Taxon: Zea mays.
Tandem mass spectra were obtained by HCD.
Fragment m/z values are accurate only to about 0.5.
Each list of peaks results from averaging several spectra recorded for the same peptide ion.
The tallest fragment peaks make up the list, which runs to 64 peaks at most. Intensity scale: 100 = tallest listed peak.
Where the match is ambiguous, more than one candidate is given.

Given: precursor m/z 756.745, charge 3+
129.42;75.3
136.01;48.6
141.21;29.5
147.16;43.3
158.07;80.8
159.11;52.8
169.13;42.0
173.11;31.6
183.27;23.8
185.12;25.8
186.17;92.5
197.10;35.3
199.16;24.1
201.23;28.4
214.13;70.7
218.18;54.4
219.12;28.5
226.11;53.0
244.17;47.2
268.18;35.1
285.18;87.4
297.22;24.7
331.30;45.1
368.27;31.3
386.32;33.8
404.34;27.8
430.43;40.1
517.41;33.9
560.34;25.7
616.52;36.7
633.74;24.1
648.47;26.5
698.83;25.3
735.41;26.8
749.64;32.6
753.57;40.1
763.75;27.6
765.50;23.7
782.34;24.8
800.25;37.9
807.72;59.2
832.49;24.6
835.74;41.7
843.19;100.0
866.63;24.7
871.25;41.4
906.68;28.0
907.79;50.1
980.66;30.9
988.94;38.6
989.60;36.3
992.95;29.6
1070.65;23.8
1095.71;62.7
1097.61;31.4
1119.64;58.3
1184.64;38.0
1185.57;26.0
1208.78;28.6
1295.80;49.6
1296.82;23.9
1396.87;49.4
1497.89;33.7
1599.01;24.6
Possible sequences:
* NAVTAAAATTTSLDNLHSVVLAK 99%
PTMs: none
Elemental formula: C97H166N28O34
Calculated mass: 2267.2121 Da
Share of listed intensity explained: 50%
Backbone bonds with an ion: 20 of 22
Order taken from the database: N1-A2, S18-V19
Fragment assignments: y1 +K at 147.16, y2 +A at 218.18, y3 +L at 331.30, y4 +V at 430.43, y6 +SV at 616.52, y7 +H at 753.57, y8 +L at 866.63, y9 +N at 980.66, y10 +D at 1095.71, y11 +L at 1208.78, y12 +S at 1295.80, y12++ at 648.47, y13 +T at 1396.87, y13++ at 698.83, y14 +T at 1497.89, y14++ at 749.64, y15 +T at 1599.01, y15++ at 800.25, y16++ +A at 835.74, y17++ +A at 871.25, y18++ +A at 906.68, y20++ +TA at 992.95, b2 +NA at 186.17, b3 +V at 285.18, b4 +T at 386.32, y2-NH3 at 201.23, b2-NH3 at 169.13, b3-NH3 at 268.18, b4-H2O at 368.27, a2 at 158.07, y12 13C at 1296.82